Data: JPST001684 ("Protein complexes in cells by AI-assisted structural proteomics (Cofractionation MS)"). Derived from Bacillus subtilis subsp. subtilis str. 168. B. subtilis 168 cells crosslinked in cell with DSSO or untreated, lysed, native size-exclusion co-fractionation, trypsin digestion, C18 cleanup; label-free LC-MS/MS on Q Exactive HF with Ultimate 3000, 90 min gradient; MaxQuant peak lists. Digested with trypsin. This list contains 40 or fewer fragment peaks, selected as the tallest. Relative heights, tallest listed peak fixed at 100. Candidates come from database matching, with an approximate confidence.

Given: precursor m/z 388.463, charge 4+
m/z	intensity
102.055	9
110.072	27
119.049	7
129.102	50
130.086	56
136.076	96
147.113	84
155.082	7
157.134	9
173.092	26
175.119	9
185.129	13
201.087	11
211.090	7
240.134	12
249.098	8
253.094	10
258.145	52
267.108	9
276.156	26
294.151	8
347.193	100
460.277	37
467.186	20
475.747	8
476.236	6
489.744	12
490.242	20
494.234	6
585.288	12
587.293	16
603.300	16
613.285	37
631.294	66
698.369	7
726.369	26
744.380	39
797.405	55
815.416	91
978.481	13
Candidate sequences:
* EHNLHIAYLLAEK: 0.99
PTMs: none | Calculated mass: 1549.8253 Da | Share of listed intensity explained: 87% | Bonds covered: 10 of 12 | From protein: Putative esterase YitV (yitV, P70948) | Protein positions: 41-53 | Residues the ladder does not order: E1-H2, N3-L4
Assignments: 147.11: y1, 276.16: y2, 347.19: y3, 460.28: y4, 267.11: b2, 494.23: b4, 631.29: b5, 744.38: b6, 815.42: b7, 978.48: b8, 489.74: b8++, 129.10: y1-H2O, 130.09: y1-NH3, 258.15: y2-H2O, 249.10: b2-H2O, 613.29: b5-H2O, 726.37: b6-H2O, 797.41: b7-H2O, 102.06: a1, 603.30: a5, 157.13: internal IA-CO, 173.09: internal AE-CO, 185.13: internal IA, 201.09: internal AE, 110.07: Imm-H, 136.08: Imm-Y